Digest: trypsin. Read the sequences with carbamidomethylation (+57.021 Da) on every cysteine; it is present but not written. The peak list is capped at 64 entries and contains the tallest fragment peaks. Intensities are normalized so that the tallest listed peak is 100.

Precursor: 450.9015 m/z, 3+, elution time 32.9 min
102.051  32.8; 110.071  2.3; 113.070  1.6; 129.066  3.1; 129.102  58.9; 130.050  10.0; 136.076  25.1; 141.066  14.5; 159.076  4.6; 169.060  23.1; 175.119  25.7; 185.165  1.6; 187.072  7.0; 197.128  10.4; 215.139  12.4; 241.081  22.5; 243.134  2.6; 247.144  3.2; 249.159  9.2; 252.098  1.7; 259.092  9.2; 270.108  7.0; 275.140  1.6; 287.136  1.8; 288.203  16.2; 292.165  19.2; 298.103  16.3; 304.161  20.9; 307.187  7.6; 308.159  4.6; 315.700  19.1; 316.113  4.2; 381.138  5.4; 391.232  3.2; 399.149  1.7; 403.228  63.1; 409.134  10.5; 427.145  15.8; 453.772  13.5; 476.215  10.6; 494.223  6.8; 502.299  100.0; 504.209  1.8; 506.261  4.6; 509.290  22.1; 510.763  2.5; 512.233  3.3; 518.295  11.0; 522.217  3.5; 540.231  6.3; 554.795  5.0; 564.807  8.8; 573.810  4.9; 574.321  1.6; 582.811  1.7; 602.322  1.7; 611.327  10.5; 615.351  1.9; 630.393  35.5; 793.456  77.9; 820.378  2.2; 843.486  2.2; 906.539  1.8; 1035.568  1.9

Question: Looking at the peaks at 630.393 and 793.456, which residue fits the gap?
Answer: Difference 163.063, in line with tyrosine (Y) (residue mass 163.063).

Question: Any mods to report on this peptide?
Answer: No, none.

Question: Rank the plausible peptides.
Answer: EGEEIYKVVER, very strong, 99%

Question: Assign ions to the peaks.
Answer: y4 502.299 | y6 793.456 | y3 403.228 | y5 630.393 | y1 175.119 | Imm-Y 136.076 | b2-H2O 169.060 | internal EE-H2O 241.081 | y8-H2O++ 509.290 | y2 304.161 | internal YK 292.165 | y5++ 315.700 | b3-H2O 298.103 | b4-H2O 427.145 | y7++ 453.772 | internal EI-CO 215.139 | y8++ 518.295 | y10++ 611.327 | internal EE 259.092 | y5-NH3++ 307.187 | b2 187.072 | b5-H2O 540.231 | y9-H2O++ 573.810 | a2 159.076 | b3 316.113 | internal YKV 391.232 | internal EI 243.134 | y2-NH3 287.136 | y7 906.539 | y9++ 582.811 | y10-H2O++ 602.322

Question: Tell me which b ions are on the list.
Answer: b2 and b3.

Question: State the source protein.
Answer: Xaa-Pro aminopeptidase (SMACR_02260, A0A8S8ZKV1), residues 347 to 357.